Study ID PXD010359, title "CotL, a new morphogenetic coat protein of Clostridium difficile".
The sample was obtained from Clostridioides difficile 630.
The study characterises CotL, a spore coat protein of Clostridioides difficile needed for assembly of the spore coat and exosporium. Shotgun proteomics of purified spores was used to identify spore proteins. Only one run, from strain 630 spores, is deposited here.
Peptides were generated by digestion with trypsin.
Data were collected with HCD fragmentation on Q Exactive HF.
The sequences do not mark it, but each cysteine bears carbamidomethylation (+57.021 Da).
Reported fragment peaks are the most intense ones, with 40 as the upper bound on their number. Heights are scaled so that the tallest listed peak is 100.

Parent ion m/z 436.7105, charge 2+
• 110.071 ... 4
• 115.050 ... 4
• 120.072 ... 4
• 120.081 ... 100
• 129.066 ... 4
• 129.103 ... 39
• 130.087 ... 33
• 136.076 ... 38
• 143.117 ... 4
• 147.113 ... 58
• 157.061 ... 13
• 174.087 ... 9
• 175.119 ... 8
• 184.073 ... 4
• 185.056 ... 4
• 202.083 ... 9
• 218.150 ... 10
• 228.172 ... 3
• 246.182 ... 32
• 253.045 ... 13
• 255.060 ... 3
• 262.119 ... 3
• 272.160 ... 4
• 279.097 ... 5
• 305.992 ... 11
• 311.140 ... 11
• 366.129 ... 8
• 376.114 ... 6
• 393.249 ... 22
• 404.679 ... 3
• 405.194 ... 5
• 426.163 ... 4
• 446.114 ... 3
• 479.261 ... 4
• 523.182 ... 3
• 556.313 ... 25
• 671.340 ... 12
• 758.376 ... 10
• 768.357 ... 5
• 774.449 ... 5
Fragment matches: 147.113 = y1; 246.182 = y2; 393.249 = y3; 556.313 = y4; 671.340 = y5; 758.376 = y6; 202.083 = b2; 129.103 = y1-H2O; 130.087 = y1-NH3; 228.172 = y2-H2O; 184.073 = b2-H2O; 185.056 = b2-NH3; 174.087 = a2; 279.097 = int(DY); 311.140 = int(YF); 366.129 = int(SDY); 426.163 = int(DYF); 120.081 = immonium F; 136.076 = immonium Y
Possible sequences: {"NSDYFVK": 0.99}
Mods: none
Formula: C40H57N9O13
Calculated monoisotopic mass: 871.4076 Da
Precursor error: -1.3 ppm
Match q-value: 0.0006
From protein: ABC-type transport system, oligopeptide-family extracellular solute-binding protein (oppA, Q18A51)
Location: 210-216
Species: Clostridioides difficile